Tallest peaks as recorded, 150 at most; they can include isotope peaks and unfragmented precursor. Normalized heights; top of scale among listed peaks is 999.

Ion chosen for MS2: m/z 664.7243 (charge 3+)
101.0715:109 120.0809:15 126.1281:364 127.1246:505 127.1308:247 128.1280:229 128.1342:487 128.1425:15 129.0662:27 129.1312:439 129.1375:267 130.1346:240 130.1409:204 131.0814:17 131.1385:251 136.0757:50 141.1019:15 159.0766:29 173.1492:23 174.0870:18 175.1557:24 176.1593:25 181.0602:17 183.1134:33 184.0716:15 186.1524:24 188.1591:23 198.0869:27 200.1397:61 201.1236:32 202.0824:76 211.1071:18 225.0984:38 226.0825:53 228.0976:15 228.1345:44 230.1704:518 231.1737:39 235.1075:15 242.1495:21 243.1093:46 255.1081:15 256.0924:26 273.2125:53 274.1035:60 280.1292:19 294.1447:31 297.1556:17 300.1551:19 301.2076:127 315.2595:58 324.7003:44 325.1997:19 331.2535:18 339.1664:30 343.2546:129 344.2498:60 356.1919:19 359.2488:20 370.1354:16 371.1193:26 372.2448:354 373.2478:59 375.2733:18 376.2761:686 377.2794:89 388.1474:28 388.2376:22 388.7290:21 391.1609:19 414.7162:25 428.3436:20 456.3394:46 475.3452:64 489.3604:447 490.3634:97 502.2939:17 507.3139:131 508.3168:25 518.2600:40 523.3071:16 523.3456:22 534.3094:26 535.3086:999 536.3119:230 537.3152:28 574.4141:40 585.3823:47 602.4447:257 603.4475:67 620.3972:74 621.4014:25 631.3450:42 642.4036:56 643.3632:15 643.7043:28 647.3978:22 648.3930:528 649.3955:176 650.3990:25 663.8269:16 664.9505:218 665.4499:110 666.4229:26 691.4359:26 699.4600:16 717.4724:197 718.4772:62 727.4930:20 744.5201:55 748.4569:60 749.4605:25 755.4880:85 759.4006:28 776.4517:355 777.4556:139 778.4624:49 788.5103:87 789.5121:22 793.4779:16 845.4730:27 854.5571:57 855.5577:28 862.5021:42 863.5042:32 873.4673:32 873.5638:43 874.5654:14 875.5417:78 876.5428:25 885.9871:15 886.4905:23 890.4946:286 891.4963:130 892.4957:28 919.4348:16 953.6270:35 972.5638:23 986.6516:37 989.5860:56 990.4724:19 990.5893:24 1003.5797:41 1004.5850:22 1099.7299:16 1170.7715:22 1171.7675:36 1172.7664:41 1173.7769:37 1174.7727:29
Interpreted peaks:
  376.2761 y1
  489.3604 y2
  602.4447 y3
  717.4724 y4
  788.5103 y5
  875.5417 y6
  989.5860 y7
  301.2076 b1
  372.2448 b2
  535.3086 b3
  648.3930 b4
  776.4517 b5
  890.4946 b6
  1003.5797 b7
  359.2488 y1-NH3
  699.4600 y4-H2O
  972.5638 y7-NH3
  873.4673 b6-NH3
  273.2125 a1
  344.2498 a2
  507.3139 a3
  620.3972 a4
  748.4569 a5
  862.5021 a6
  131.0814 int(SA-CO)
  159.0766 int(SA)
  174.0870 int(NS-CO)
  184.0716 int(NS-H2O)
  200.1397 int(NL-CO)
  202.0824 int(NS)
  228.1345 int(NL)
  235.1075 int(AY)
  242.1495 int(LQ)
  243.1093 int(QN)
  256.0924 int(SAD-H2O)
  274.1035 int(SAD)
  300.1551 int(ADL)
  356.1919 int(LQN)
  388.1474 int(NSAD)
  101.0715 immonium Q
  136.0757 immonium Y
  230.1704 intact tag
  126.1281 reporter
  127.1246 reporter
  127.1308 reporter
  128.1280 reporter
  128.1342 reporter
  128.1425 reporter
  129.1312 reporter
  129.1375 reporter
  130.1346 reporter
  130.1409 reporter
  131.1385 reporter
  231.1737 intact tag+i
  373.2478 b2+i
  377.2794 y1+i
  490.3634 y2+i
  508.3168 a3+i
  536.3119 b3+i
  537.3152 b3+2i
  603.4475 y3+i
  621.4014 a4+i
  649.3955 b4+i
  650.3990 b4+2i
  718.4772 y4+i
  749.4605 a5+i
  777.4556 b5+i
  778.4624 b5+2i
  789.5121 y5+i
  863.5042 a6+i
  876.5428 y6+i
  891.4963 b6+i
  892.4957 b6+2i
  990.5893 y7+i
  1004.5850 b7+i
Top candidate: (tmt)-AAYLQNLNSADLLK(tmt) (0.99)
PTMs: a TMT 6/10/11-plex tag on the N-terminus and a TMT 6/10/11-plex tag on K14
Monoisotopic mass: 1991.1457 Da
Mass error: +2.7 ppm
Bond coverage: 13 of 13
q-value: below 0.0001
Precursor neutral mass: 1991.151 Da
Residues whose order the peaks leave open: none
Probably co-isolated: (tmt)-LIEGLVVK(tmt) [z=2] - b2 456.3394, y2 475.3452, y3 574.4141, b3 585.3823, b4 642.4036, y5 744.5201, b5 755.4880, b6 854.5571, y6 873.5638, b7 953.6270, y7 986.6516

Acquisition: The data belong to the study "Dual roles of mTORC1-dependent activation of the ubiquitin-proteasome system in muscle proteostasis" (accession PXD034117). Species of origin: Mus musculus. enzyme=trypsin. The data come from Q Exactive HF.